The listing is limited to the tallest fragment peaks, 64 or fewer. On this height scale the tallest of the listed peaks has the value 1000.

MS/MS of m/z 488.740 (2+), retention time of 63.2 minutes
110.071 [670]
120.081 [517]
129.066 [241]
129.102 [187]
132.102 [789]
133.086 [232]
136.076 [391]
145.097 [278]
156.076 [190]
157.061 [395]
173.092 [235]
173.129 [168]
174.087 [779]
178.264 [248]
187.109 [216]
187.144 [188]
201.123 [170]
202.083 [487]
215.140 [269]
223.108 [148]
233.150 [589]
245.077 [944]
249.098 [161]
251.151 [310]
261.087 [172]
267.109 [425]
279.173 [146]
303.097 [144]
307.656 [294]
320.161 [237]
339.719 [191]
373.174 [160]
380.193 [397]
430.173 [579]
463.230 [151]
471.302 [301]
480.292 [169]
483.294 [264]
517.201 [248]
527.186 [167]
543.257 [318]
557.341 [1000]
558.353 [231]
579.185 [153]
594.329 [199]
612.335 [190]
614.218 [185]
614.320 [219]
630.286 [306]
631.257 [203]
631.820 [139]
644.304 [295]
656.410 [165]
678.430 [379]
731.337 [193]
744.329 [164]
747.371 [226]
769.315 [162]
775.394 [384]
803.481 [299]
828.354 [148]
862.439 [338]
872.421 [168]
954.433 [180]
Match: NSYEHLTL (prob. 99%)
Chemical formula: C43H65N11O15
Explained intensity: 40%
Neutral mass: 975.465 Da
Order taken from the database: none
What each peak is: immonium H at 110.071, y(1) at 132.102, immonium Y at 136.076, a(2) at 174.087, b(2) at 202.083, y(2)-H2O at 215.140, y(2) at 233.150, EHL internal at 380.193, YEH internal at 430.173, y(4) at 483.294, SYEH internal at 517.201, YEHL internal at 543.257, y(5)-H2O at 594.329, y(5) at 612.335, b(5)-NH3 at 614.218, b(5) at 631.257, b(6) at 744.329, y(6) at 775.394, b(7)-NH3 at 828.354, y(7) at 862.439

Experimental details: In terms of species, the sample is from Homo sapiens. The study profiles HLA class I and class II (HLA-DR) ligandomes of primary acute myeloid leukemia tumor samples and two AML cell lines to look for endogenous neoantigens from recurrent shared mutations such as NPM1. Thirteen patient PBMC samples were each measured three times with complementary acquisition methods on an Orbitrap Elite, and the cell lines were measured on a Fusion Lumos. Recorded for this sample: clinical group: acute myeloid leukemia; extract: HLA-bound peptides (immunoprecipitation). The peptides were analyzed without enzymatic digestion. MS2 fragmentation method: HCD.